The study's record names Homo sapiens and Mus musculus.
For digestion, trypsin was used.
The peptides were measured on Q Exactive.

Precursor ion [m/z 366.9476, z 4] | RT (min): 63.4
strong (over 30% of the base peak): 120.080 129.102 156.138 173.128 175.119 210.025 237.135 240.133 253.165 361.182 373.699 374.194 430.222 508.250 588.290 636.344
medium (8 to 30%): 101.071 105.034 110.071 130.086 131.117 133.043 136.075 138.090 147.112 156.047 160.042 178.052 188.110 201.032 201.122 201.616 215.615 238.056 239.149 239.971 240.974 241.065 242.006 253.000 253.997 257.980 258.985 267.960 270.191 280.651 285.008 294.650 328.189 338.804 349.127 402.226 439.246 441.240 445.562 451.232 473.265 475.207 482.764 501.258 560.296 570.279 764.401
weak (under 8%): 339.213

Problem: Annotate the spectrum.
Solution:
y1 +R: 175.119
y3 +GE: 361.182
y4 +F: 508.250
y5 +K: 636.344
y6 +Q: 764.401
y7²⁺ +I: 439.246
y8²⁺ +S: 482.764
y11³⁺ +RC[+57.0215]A: 451.232
b2 +LR: 270.191
b3 +C[+57.0215]: 430.222
b3²⁺: 215.615
b4 +A: 501.258
b5 +S: 588.290
b5²⁺: 294.650
y6-H2O²⁺: 373.699
y6-NH3²⁺: 374.194
b2-NH3: 253.165
b5-H2O: 570.279
a3: 402.226
a4: 473.265
a5: 560.296
int SI-CO: 173.128
int SI: 201.122
int RC[+57.0215]AS: 475.207
Imm-Q: 101.071
Imm-F: 120.080
Imm-C(cam): 133.043

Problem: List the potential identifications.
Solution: LRC[+57.0215]ASIQKFGER - firm, 99%